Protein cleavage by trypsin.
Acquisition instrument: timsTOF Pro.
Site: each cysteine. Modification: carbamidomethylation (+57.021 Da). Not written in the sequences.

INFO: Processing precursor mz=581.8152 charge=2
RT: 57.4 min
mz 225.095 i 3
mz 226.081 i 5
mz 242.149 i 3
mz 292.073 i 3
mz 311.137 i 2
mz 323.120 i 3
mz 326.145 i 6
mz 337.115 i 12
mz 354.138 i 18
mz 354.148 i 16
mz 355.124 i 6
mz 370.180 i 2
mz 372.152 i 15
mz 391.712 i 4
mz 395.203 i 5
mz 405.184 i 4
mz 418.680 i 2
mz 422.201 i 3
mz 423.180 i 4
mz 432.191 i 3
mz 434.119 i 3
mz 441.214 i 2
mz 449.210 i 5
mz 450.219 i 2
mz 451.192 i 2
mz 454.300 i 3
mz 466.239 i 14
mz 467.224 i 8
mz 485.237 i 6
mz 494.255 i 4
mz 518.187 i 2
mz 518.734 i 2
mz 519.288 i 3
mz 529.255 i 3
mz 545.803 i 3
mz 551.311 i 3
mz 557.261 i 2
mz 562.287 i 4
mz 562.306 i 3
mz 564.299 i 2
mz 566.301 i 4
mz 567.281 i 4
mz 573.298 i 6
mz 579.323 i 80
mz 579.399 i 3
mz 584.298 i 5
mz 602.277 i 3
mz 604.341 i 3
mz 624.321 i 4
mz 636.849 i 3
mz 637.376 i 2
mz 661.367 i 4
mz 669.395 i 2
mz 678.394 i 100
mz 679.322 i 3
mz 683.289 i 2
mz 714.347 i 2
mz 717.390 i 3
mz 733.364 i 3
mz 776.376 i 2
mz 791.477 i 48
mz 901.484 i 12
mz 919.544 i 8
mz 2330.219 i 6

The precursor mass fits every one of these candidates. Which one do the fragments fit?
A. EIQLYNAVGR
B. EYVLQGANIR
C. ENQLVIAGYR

Result: C, ENQLVIAGYR.

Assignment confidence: 99%
Peak assignments: 226.08 = b2-H2O+, 242.15 = int. QL, 354.14 = b3-H2O+, 355.12 = b3-NH3+, 372.15 = b3+, 395.20 = y3+, 449.21 = y4-NH3+, 454.30 = int. QLVI, 466.24 = y4+, 467.22 = b4-H2O+, 485.24 = b4+, 562.31 = y5-NH3+, 566.30 = b5-H2O+, 567.28 = b5-NH3+, 573.30 = precursor-NH3++, 579.32 = y5+, 584.30 = b5+, 661.37 = y6-NH3+, 678.39 = y6+, 791.48 = y7+, 919.54 = y8+